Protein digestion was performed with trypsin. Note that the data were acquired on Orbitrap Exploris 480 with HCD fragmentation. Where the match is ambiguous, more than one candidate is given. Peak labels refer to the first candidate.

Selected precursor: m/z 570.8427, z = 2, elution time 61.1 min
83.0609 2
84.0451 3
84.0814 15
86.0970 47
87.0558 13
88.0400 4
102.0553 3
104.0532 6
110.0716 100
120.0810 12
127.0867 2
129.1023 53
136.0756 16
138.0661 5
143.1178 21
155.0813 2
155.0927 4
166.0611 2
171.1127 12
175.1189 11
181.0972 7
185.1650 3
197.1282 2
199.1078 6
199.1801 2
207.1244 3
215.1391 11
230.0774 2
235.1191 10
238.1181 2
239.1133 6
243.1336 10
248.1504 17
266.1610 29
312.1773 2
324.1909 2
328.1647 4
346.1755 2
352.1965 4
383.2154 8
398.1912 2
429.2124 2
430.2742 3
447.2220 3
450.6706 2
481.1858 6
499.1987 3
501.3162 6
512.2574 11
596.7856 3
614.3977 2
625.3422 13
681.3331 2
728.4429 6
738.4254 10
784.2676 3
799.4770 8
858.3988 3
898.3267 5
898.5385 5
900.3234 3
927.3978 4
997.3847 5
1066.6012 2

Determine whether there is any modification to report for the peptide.
Negative.

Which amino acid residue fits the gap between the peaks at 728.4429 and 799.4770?
Peak-to-peak difference 71.0341; matches alanine (A), residue mass 71.0371.

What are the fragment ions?
84.0451 [Imm-E-H2O], 86.0970 [Imm-L/I], 87.0558 [Imm-N], 102.0553 [a1], 175.1189 [y1], 215.1391 [a2], 243.1336 [b2], 324.1909 [b3-H2O], 430.2742 [y4], 501.3162 [y5], 614.3977 [y6], 728.4429 [y7], 799.4770 [y8], 898.5385 [y9]

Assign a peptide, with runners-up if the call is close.
ELVANLALAAR, probability 0.99